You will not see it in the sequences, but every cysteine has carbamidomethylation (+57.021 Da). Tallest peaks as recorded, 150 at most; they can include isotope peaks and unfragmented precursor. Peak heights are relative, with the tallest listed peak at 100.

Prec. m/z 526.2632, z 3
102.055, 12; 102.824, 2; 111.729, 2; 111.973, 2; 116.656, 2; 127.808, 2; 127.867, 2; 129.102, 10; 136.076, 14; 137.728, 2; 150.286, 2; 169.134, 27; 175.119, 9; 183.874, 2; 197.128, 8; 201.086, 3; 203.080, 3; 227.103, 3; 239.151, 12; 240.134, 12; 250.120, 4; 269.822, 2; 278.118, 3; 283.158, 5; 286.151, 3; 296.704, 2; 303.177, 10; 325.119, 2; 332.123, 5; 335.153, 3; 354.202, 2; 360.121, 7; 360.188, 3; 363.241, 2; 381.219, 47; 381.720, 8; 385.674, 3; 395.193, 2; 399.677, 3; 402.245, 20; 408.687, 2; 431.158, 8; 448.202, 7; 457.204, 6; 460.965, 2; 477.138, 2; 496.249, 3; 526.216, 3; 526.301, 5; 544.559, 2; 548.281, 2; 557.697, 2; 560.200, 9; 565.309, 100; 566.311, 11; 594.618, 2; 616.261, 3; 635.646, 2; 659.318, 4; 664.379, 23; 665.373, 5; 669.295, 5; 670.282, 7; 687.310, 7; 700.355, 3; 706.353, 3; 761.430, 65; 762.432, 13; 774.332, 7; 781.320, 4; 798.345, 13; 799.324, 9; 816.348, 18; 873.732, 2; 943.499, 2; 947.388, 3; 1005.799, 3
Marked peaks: 175.119 (y1 +R), 303.177 (y2 +Q), 402.245 (y3 +V), 565.309 (y4 +Y), 283.158 (y4²⁺), 664.379 (y5 +V), 761.430 (y6 +P), 381.219 (y6²⁺), 687.310 (b5), 816.348 (b6 +E), 457.204 (b7²⁺ +P), 286.151 (y2-NH3), 548.281 (y4-NH3), 943.499 (y8-H2O), 669.295 (b5-H2O), 670.282 (b5-NH3), 335.153 (b5-H2O²⁺), 798.345 (b6-H2O), 799.324 (b6-NH3), 399.677 (b6-H2O²⁺), 448.202 (b7-H2O²⁺), 659.318 (a5), 169.134 (int(PV-CO)), 197.128 (int(PV)), 201.086 (int(EA)), 227.103 (int(EP)), 102.055 (immonium E), 136.076 (immonium Y), 381.720 (y6²⁺ 13C), 566.311 (y4 13C), 762.432 (y6 13C)
Proposed peptide: [Carbamyl]-Q[Deamidated]KWEAEPVYVQR - 0.99
Mods: carbamylation on the N-terminus and deamidation on Q1
Formula: C71H105N19O22
Intensity explained: 74%
From protein: Zinc-alpha-2-glycoprotein (AZGP1, P25311)
Position in protein: 166-177
Precursor neutral mass: 1575.768 Da

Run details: Sample: Homo sapiens. Proteins were cut into peptides with trypsin. Acquired with HCD fragmentation.